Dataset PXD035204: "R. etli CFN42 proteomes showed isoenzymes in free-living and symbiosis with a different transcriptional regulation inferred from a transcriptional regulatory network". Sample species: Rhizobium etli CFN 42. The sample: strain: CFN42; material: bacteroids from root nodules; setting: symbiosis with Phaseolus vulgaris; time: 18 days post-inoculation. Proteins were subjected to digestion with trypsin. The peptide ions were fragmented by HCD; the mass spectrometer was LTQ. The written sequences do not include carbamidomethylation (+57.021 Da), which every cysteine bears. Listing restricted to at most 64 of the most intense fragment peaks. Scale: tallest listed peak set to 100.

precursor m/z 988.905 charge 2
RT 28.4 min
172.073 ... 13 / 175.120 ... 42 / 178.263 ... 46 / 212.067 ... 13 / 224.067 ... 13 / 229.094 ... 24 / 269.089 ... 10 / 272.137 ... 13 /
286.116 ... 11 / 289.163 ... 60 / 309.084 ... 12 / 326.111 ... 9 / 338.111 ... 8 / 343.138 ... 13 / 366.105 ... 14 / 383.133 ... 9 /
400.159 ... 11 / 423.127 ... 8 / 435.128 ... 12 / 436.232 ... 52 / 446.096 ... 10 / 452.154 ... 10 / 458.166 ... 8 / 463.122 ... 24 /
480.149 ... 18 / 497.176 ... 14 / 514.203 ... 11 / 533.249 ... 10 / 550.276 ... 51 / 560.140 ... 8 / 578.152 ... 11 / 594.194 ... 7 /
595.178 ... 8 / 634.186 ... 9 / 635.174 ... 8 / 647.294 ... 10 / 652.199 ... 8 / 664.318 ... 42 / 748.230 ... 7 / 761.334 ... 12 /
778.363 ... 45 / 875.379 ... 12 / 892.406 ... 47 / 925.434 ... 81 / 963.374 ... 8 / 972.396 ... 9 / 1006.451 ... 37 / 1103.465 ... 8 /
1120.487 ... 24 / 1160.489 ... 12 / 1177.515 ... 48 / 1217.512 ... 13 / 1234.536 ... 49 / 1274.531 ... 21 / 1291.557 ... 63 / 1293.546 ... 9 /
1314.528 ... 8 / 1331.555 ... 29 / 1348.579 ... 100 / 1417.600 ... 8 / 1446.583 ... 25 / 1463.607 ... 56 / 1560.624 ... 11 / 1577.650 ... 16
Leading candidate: GNNNNN(+0.98)GGGGNNNNNNFNR, 0.99
Mods: deamidation on N6
Formula: C73H109N33O33
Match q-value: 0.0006
Protein match: Hypothetical conserved protein (RHE_CH03754, Q2K3T3)
Neutral mass: 1975.795 Da
Order not fixed by the main ion series: G1-N2
Annotated peaks: 175.120 y(1)+ +R | 289.163 y(2)+ +N | 436.232 y(3)+ +F | 550.276 y(4)+ +N | 664.318 y(5)+ +N | 778.363 y(6)+ +N | 892.406 y(7)+ +N | 1006.451 y(8)+ +N | 1120.487 y(9)+ +N | 1177.515 y(10)+ +G | 1234.536 y(11)+ +G | 1291.557 y(12)+ +G | 1348.579 y(13)+ +G | 1463.607 y(14)+ +N(+0.98) | 1577.650 y(15)+ +N | 172.073 b(2)+ +GN | 286.116 b(3)+ +N | 400.159 b(4)+ +N | 514.203 b(5)+ +N | 272.137 y(2)-NH3+ | 533.249 y(4)-NH3+ | 647.294 y(5)-NH3+ | 761.334 y(6)-NH3+ | 875.379 y(7)-NH3+ | 1103.465 y(9)-NH3+ | 1160.489 y(10)-NH3+ | 1217.512 y(11)-NH3+ | 1274.531 y(12)-NH3+ | 1331.555 y(13)-NH3+ | 1446.583 y(14)-NH3+ | 1560.624 y(15)-NH3+ | 269.089 b(3)-NH3+ | 383.133 b(4)-NH3+ | 497.176 b(5)-NH3+ | 229.094 internal NN | 343.138 internal NNN | 458.166 internal NNNN(+0.98)